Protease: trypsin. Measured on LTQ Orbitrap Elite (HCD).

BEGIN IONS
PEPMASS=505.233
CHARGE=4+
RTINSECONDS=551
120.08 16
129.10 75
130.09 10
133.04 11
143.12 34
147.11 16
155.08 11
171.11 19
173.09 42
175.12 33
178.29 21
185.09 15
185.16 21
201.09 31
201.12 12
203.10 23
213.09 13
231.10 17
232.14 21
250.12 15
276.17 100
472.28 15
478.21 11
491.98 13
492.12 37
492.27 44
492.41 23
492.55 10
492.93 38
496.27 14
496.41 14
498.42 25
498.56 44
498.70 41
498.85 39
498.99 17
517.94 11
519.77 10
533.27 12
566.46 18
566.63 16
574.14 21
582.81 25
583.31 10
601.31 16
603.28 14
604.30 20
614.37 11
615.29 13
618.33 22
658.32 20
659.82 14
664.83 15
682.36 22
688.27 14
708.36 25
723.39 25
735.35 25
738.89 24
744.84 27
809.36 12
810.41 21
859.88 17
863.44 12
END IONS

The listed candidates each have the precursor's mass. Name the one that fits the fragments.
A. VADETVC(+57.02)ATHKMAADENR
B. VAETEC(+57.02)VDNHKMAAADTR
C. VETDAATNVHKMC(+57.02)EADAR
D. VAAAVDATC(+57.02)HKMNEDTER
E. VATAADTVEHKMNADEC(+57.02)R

Candidate B. b and y ions matched in the spectrum: 3 for A, 12 for B, 1 for C, 2 for D and 2 for E.

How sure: 99%
Annotated peaks: 276.17 y2; 143.12 a2; 175.12 y1; 744.84 y13^2; 735.35 y7; 604.30 y6; 171.11 b2; 859.88 y15^2; 664.83 y12^2; 615.29 y11^2; 809.36 y14^2; 863.44 y8; 533.27 y5; 133.04 immonium C(cam)